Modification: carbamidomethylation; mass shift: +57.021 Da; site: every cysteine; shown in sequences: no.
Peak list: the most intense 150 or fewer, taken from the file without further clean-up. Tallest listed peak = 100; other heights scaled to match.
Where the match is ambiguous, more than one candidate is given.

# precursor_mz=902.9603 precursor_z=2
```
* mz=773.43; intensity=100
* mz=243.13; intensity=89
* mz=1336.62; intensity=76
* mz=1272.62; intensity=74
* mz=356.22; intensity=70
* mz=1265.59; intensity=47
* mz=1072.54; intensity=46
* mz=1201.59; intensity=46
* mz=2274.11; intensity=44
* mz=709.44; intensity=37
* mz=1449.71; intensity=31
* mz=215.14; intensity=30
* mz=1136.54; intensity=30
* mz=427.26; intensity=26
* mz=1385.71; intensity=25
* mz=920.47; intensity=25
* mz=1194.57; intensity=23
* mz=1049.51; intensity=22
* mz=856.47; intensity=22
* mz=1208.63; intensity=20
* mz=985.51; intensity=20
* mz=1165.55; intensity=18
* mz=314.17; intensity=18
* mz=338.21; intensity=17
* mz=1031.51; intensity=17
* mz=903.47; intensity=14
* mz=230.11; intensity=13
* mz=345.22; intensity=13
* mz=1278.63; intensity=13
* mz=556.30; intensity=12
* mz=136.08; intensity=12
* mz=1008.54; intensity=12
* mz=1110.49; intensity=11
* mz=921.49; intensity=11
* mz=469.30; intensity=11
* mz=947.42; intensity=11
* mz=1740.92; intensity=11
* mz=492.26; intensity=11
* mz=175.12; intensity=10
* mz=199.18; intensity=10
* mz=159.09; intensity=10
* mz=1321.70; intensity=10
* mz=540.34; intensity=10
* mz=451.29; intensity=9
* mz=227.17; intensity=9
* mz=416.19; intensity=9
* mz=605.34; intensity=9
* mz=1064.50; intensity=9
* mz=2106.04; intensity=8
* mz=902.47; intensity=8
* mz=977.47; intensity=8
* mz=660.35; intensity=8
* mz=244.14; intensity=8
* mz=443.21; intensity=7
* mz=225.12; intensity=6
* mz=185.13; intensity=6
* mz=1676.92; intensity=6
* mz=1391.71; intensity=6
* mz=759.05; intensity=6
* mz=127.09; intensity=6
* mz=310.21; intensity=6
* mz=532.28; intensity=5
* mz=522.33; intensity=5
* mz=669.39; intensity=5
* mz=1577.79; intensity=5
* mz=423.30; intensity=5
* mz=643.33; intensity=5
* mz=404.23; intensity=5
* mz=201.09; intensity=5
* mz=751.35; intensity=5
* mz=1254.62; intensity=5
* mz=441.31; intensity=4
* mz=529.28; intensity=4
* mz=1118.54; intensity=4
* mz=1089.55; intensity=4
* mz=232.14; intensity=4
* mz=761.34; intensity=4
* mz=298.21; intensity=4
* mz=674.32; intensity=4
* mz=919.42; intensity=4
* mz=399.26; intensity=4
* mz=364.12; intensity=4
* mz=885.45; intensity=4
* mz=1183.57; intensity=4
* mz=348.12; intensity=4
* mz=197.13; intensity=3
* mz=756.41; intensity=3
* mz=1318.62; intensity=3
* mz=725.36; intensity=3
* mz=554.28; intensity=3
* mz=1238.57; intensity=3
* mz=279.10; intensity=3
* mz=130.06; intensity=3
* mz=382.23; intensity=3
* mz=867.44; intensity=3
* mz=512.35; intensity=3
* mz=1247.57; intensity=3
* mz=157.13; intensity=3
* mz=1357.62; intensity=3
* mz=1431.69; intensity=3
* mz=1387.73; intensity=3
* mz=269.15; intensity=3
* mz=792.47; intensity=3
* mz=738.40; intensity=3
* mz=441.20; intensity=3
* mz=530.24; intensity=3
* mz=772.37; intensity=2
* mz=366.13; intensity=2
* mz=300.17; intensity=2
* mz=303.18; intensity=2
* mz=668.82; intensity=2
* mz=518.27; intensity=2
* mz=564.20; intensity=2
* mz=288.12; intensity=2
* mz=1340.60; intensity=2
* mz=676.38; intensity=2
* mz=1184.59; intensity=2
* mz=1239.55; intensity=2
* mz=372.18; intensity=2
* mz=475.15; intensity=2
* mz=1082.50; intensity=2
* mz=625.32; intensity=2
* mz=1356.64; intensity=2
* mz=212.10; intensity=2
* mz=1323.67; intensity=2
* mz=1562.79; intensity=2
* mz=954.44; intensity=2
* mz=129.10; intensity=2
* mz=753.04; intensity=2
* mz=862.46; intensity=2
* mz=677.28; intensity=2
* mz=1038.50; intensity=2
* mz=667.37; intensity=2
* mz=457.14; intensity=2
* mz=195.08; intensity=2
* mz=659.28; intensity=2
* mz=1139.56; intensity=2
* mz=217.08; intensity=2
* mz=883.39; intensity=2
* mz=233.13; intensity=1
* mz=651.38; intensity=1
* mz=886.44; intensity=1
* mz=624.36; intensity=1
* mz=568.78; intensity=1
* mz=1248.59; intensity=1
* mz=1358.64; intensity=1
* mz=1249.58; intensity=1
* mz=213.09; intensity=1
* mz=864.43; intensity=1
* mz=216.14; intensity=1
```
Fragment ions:
- internal IA-CO, 157.13
- y1, 175.12
- internal IA, 185.13
- internal LI-CO, 199.18
- internal AE, 201.09
- a2, 215.14
- a2 iso1, 216.14
- internal ES, 217.08
- b2-H2O, 225.12
- internal LI, 227.17
- b2, 243.13
- b2 iso1, 244.14
- internal AES, 288.12
- internal IIA, 298.21
- internal IAE, 314.17
- b3-H2O, 338.21
- y3, 345.22
- b3, 356.22
- internal SEM[+15.9949], 364.12
- internal IIAE, 427.26
- a4, 441.31
- b4-H2O, 451.29
- b4, 469.30
- y4, 492.26
- a5, 512.35
- b5-H2O, 522.33
- b5, 540.34
- y10^2, 568.78
- y5, 605.34
- b6-H2O, 651.38
- y12^2, 668.82
- b6, 669.39
- y6, 676.38
- y7-CH4SO, 709.44
- y13^2, 725.36
- b7-H2O, 738.40
- b7, 756.41
- y7, 773.43
- y8-CH4SO, 856.47
- b8-H2O, 867.44
- b8, 885.45
- y8, 920.47
- y9-CH4SO, 985.51
- y9-H2O, 1031.51
- y9, 1049.51
- y10-CH4SO, 1072.54
- y10-H2O, 1118.54
- y10, 1136.54
- y11-CH4SO, 1201.59
- y11-H2O, 1247.57
- y11, 1265.59
- y12-CH4SO, 1272.62
- y12-H2O, 1318.62
- y12, 1336.62
- y13-CH4SO, 1385.71
- y13-H2O, 1431.69
- y13, 1449.71
- y14, 1562.79
Plausible peptides:
1. ELIIAESEM[+15.9949]PALM[+15.9949]GLR: 99%
Precursor mass error: -2.8 ppm
Bond coverage: 13 of 15
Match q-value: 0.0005
Protein: Adenosylhomocysteinase (ahcY, Q9I685)
Taxon: Pseudomonas aeruginosa
Stretches of unproven order: E1-L2, G14-L15

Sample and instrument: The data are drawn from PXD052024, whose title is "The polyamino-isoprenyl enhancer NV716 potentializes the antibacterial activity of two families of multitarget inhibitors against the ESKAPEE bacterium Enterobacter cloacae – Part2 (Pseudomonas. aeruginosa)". The sample under study is from Pseudomonas aeruginosa BWHPSA046. The sample: strain: PAO1; material: total cell lysate; extract: streptavidin enrichment of desthiobiotin-clicked proteins. Peptides were produced with trypsin as the protease. MS/MS acquired on Q Exactive Plus. Processing: isotope clusters collapsed and converted to charge 1; other peaks left as measured.